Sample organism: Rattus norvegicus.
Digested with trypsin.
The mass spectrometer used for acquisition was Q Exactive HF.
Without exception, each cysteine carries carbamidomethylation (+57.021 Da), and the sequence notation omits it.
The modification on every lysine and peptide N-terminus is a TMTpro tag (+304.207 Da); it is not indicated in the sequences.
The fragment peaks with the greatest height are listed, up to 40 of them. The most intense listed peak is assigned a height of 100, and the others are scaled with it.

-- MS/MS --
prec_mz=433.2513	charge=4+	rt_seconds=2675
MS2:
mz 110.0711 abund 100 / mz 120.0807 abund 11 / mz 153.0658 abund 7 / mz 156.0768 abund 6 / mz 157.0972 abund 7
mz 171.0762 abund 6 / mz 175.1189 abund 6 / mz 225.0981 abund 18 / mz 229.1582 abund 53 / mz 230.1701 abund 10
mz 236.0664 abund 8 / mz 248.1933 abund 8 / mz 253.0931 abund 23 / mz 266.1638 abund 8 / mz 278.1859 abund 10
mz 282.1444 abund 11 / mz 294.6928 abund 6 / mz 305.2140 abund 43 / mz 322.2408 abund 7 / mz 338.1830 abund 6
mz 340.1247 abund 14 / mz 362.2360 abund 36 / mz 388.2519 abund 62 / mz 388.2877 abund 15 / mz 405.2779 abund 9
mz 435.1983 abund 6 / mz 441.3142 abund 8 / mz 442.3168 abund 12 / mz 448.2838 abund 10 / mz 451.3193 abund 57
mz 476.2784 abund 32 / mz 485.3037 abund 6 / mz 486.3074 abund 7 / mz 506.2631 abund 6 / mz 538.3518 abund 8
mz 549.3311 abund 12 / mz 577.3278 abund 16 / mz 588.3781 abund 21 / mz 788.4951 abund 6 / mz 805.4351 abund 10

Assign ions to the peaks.
110.0711 = imm H, 225.0981 = int(HS), 253.0931 = int(DH), 294.6928 = y2 2+, 305.2140 = cleaved tag, 338.1830 = int(HSL), 340.1247 = int(DHS), 362.2360 = b1, 448.2838 = a2, 451.3193 = y1, 476.2784 = b2, 506.2631 = b7-H2O 2+, 549.3311 = a3, 577.3278 = b3, 588.3781 = y2, 788.4951 = y4, 805.4351 = b5

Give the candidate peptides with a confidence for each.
{"GNTLDHSLHK": "99%"}

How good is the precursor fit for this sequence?
The calculated m/z is 433.2515, so the error is -0.4 ppm.